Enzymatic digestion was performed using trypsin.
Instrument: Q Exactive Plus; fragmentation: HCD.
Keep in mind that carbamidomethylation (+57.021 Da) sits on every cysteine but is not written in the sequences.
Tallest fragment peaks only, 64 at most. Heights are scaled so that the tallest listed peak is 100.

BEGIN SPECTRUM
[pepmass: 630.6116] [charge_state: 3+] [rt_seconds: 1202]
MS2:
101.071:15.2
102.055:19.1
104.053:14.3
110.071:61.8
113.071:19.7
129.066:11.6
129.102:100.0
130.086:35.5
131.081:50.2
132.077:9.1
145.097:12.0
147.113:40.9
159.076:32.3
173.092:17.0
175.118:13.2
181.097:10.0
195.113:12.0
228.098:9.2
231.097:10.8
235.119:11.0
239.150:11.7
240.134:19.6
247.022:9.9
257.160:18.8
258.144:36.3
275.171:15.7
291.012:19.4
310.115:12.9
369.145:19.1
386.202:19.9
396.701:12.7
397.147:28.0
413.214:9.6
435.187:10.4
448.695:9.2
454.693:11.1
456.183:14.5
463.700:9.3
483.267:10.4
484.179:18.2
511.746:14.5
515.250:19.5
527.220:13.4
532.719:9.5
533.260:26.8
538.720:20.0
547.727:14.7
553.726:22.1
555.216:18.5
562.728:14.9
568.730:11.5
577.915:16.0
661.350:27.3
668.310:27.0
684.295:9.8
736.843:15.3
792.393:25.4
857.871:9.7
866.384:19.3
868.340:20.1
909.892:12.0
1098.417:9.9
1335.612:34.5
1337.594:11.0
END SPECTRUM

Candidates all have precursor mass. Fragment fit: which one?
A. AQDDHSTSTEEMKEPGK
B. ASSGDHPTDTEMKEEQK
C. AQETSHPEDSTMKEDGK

ASSGDHPTDTEMKEEQK, option B. Matched ions (b and y): 2 for A, 16 for B and 2 for C.

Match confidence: high
Ions assigned:
imm. Q 101.071
imm. E 102.055
imm. M 104.053
imm. H 110.071
y(1)-H2O 129.102
y(1)-NH3 130.086
a(2) 131.081
y(1) 147.113
b(2) 159.076
b(3)-H2O 228.098
internal-TE 231.097
internal-HP 235.119
y(2)-H2O 257.160
y(2)-NH3 258.144
y(2) 275.171
internal-GDH 310.115
y(3)-H2O 386.202
y(6)²⁺ 396.701
internal-SGDH 397.147
y(8)²⁺ 511.746
y(4)-H2O 515.250
a(6) 527.220
y(4) 533.260
b(6) 555.216
y(5) 661.350
y(11)²⁺ 668.310
y(12)²⁺ 736.843
y(6) 792.393
y(15)-NH3²⁺ 857.871
y(15)²⁺ 866.384
b(9) 868.340
y(16)²⁺ 909.892
b(11) 1098.417
y(11) 1335.612